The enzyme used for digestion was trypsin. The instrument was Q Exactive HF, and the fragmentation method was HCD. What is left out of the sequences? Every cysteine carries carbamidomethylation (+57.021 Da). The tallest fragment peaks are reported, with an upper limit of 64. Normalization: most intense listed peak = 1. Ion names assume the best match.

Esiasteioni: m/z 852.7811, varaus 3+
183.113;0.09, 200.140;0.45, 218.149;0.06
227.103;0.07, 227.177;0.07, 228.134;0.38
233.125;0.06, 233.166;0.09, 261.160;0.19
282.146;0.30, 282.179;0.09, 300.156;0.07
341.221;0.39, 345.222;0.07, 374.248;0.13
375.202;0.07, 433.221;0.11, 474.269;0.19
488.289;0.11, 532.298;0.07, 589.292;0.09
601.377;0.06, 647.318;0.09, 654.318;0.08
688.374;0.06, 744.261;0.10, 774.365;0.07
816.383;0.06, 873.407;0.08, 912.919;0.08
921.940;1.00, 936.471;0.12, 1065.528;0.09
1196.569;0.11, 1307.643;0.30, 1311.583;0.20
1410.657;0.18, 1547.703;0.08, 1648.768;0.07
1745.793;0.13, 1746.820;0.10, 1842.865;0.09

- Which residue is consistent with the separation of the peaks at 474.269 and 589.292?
  Observed difference: 115.023. Matching residue: aspartate (D). Residue mass: 115.027.

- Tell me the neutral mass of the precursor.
  2555.321 Da, i.e. (m/z − 1.00728) × 3.

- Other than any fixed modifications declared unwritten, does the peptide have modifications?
  No modification to report.

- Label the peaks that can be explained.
  y3 at 345.222, y4 at 474.269, y5 at 589.292, y6 at 688.374, y8 at 936.471, y9 at 1065.528, y10 at 1196.569, y11 at 1311.583, y12 at 1410.657, y13 at 1547.703, y13 2+ at 774.365, y14 at 1648.768, y15 at 1745.793, y15 2+ at 873.407, y16 at 1842.865, y16 2+ at 921.940, b2 at 228.134, b3 at 341.221, b4 at 488.289, b5 at 601.377, y14-NH3 2+ at 816.383, y16-H2O 2+ at 912.919, a2 at 200.140, int. LL at 227.177, int. LF-CO at 233.166, int. LF at 261.160, int. EIG-H2O at 282.146, int. EIG at 300.156, int. PPTH at 433.221, int. PPTHVD at 647.318

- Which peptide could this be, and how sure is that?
  NLLFLLPPTHVDMETFVDEIGR
Confidence: 99%
Other candidates: nothing close

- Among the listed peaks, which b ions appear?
  b2, b3, b4 and b5.